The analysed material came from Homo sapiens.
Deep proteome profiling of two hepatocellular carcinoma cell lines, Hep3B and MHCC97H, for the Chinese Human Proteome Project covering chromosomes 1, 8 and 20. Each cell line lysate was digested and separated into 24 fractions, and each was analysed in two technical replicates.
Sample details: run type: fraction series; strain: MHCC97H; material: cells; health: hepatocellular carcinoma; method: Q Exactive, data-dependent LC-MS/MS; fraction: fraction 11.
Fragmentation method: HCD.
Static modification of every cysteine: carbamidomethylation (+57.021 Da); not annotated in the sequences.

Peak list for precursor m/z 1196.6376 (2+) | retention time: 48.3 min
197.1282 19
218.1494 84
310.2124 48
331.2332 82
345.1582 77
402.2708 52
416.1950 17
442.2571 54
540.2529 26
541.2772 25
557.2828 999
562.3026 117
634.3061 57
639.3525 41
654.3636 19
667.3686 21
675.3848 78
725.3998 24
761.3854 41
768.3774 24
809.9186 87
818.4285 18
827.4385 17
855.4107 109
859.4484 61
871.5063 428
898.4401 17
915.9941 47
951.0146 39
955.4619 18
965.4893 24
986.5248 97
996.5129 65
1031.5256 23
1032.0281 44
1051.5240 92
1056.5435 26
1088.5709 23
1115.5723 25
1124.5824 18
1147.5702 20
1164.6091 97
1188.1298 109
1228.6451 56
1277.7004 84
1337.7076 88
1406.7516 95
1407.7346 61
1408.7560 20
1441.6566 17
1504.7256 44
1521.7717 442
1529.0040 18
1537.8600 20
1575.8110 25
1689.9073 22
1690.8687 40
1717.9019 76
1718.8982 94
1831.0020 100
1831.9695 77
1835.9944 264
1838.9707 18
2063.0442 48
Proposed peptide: RWVDPNSPVLLEDPVLCALAK (near certain, 99%)
Modifications: only the fixed ones
Mass error: -0.6 ppm
Protein: Aldo-keto reductase family 1 member C3 (AKR1C3, P42330)
Protein positions: 226-246
Taxon: Homo sapiens
Residues whose order the peaks leave open: R1-V3, P5-N6, P8-V9, A20-K21
Peak identities: 218.1494 [y2]; 331.2332 [y3]; 402.2708 [y4]; 562.3026 [y5]; 675.3848 [y6]; 871.5063 [y8]; 986.5248 [y9]; 1115.5723 [y10]; 1228.6451 [y11]; 1537.8600 [y14]; 1835.9944 [y17]; 442.2571 [b3]; 557.2828 [b4]; 768.3774 [b6]; 855.4107 [b7]; 1051.5240 [b9]; 1164.6091 [b10]; 1277.7004 [b11]; 639.3525 [b11^2]; 1406.7516 [b12]; 1521.7717 [b13]; 761.3854 [b13^2]; 809.9186 [b14^2]; 1717.9019 [b15]; 859.4484 [b15^2]; 915.9941 [b16^2]; 1031.5256 [b18^2]; 540.2529 [b4-17]; 1504.7256 [b13-17]; 1188.1298 [precursor-17^2]; 197.1282 [int. PV]; 310.2124 [int. PVL]; 345.1582 [int. LCA]; 416.1950 [int. CALA]; 541.2772 [int. PVLCA]; 654.3636 [int. PVLCAL]; 667.3686 [int. PVLLED]; 1032.0281 [b18^2 13C]; 1718.8982 [b15 13C]